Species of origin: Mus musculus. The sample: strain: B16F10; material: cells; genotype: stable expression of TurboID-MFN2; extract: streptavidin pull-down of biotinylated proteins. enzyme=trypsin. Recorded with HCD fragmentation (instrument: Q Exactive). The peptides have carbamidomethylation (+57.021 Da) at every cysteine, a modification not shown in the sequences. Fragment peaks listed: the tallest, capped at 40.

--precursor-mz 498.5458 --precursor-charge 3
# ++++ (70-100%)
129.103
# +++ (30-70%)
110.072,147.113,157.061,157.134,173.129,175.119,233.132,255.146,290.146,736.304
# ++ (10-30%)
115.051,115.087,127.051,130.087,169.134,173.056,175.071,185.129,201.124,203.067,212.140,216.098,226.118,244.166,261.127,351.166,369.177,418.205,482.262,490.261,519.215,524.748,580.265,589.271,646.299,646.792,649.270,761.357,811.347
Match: SDTNEWNKNDDR
P(correct): 90%
Chemical formula: C59H88N20O26; Theoretical neutral mass: 1492.6179 Da; Mass error: -1.5 ppm; Intensity explained: 18%; Backbone bonds with an ion: 5 of 11; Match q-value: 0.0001; From protein: Ankycorbin (Rai14, Q9EP71); Protein positions: 11-22; Residues whose order the peaks leave open: S1-D2, T3-W6, N7-K8, N9-D10
Fragment annotation:
y1: 175.119
y2: 290.146
y4: 519.215
y6: 761.357
b2: 203.067
a2: 175.071